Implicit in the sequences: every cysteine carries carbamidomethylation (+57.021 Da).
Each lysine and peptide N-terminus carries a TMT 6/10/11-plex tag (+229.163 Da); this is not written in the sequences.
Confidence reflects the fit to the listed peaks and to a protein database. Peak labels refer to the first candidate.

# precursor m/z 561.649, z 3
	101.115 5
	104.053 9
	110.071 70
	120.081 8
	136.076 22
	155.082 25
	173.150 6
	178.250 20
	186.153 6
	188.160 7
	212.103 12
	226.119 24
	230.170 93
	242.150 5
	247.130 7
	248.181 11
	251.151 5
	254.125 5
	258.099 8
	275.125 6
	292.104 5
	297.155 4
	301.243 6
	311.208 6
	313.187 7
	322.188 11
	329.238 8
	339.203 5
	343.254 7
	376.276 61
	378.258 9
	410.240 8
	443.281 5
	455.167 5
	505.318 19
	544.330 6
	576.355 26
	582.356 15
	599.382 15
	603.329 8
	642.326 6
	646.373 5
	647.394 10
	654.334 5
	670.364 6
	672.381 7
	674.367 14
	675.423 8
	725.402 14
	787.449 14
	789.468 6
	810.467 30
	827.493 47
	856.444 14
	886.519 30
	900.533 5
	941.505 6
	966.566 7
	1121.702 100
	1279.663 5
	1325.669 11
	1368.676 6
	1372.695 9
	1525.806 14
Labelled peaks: imm M 104.053; imm Y 136.076; intact tag 230.170; a1 301.243; b1 329.238; y1 376.276; b2 443.281; y2 505.318; y3-18 544.330; b3-17 582.356; b3 599.382; b9(2+) 654.334; y4 725.402; b5-17 810.467; b5 827.493; y5 856.444; b6-17 941.505
Match: VNRLDMYGEK [confident]
Mods: only the fixed ones
Calculated monoisotopic mass: 1681.9227 Da
Bonds covered: 7 of 9
Measured neutral mass: 1681.925 Da
Order taken from the database: L4-D5, Y7-G8

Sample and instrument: The specimen is from Homo sapiens. Protease: trypsin. The instrument used was Q Exactive.